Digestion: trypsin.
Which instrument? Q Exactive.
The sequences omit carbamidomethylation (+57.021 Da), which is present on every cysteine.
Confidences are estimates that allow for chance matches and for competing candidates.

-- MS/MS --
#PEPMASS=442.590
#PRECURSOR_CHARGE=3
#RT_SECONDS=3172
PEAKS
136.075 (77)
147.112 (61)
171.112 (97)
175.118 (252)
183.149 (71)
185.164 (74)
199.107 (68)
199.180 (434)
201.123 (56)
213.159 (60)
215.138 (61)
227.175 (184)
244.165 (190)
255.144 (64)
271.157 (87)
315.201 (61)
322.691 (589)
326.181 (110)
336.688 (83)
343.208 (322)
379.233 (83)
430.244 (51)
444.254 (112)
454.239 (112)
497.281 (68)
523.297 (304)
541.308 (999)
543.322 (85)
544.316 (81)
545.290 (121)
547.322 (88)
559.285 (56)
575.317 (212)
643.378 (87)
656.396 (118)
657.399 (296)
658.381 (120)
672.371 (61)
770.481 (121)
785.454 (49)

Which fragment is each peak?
{"y1 +R": 175.118, "y3 +PA": 343.208, "y4 +T": 444.254, "y5 +P": 541.308, "y5 2+": 271.157, "b5": 575.317, "b6 +P": 672.371, "b6 2+": 336.688, "b7 +L": 785.454, "y3-NH3": 326.181, "y5-H2O": 523.297, "a2": 215.138, "a5": 547.322, "internal-PT-CO": 171.112, "internal-PT": 199.107, "internal-KGFP": 430.244}

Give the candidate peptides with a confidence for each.
* LQ[Deamidated]KGFPLPTPAR: 95%

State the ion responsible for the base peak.
Peak m/z 541.308 -> y5: the last 5 residues (PTPAR), charge 1+.

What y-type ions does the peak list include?
y1, y3, y4 and y5.